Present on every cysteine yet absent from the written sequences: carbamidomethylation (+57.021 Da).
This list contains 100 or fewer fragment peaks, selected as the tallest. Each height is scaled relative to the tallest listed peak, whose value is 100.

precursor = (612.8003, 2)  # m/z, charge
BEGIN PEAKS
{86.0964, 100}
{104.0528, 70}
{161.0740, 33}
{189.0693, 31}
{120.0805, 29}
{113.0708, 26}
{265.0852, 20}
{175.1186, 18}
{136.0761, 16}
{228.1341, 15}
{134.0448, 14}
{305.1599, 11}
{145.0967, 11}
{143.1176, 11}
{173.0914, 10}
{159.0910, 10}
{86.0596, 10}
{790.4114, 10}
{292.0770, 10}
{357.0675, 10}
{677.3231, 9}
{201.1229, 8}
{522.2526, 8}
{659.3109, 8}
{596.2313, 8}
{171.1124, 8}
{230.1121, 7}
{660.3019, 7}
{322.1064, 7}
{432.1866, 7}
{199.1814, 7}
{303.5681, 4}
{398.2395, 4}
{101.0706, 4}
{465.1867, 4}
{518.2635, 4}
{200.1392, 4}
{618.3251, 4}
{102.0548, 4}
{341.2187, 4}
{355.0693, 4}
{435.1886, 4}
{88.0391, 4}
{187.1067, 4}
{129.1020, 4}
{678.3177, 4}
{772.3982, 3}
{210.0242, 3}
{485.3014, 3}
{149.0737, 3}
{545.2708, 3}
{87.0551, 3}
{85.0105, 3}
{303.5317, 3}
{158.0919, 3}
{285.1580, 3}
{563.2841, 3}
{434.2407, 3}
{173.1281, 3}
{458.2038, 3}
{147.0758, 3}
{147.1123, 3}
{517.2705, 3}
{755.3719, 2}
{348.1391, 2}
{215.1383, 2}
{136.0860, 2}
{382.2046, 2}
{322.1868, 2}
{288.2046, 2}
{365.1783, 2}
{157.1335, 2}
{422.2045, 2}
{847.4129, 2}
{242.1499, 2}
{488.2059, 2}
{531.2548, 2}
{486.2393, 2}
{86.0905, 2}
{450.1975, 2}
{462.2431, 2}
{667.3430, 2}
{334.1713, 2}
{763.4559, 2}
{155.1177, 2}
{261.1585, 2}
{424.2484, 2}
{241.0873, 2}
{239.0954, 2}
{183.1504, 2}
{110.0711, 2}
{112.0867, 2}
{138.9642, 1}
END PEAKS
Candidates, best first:
- TAGYGINILGMD [0.99]
Modifications: none; Elemental formula: C53H85N13O18S; Precursor error: +0.3 ppm; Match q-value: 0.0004; Protein: Complement component C9 (C9, P02748); Protein positions: 155-166; Taxon: Homo sapiens; Observed mass: 1223.586 Da; Cleavage: one end was not made by the enzyme; Stretches of unproven order: T1-A2, Y4-G5
Annotated peaks: 134.0448: y1 +D, 265.0852: y2 +M, 322.1064: y3 +G, 435.1886: y4 +L, 173.0914: b2 +TA, 230.1121: b3 +G, 450.1975: b5 +YG, 563.2841: b6 +I, 677.3231: b7 +N, 790.4114: b8 +I, 432.1866: b5-H2O, 545.2708: b6-H2O, 659.3109: b7-H2O, 660.3019: b7-NH3, 772.3982: b8-H2O, 145.0967: a2, 422.2045: a5, 143.1176: internal GI-CO, 161.0740: internal GM-CO, 171.1124: internal GI, 189.0693: internal GM, 200.1392: internal IN-CO, 228.1341: internal IN, 285.1580: internal GIN, 341.2187: internal INI, 398.2395: internal GINI, 86.0964: L/I immonium, 87.0551: N immonium, 88.0391: D immonium, 104.0528: M immonium, 136.0761: Y immonium

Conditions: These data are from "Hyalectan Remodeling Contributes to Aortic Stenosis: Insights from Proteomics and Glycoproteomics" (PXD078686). The sample was obtained from Homo sapiens. Sample details: material: aortic valve leaflet; extract: 4 M guanidine hydrochloride extract (core matrisome), deglycosylated. Enzyme: trypsin. Instrument and fragmentation method: Q Exactive HF, HCD.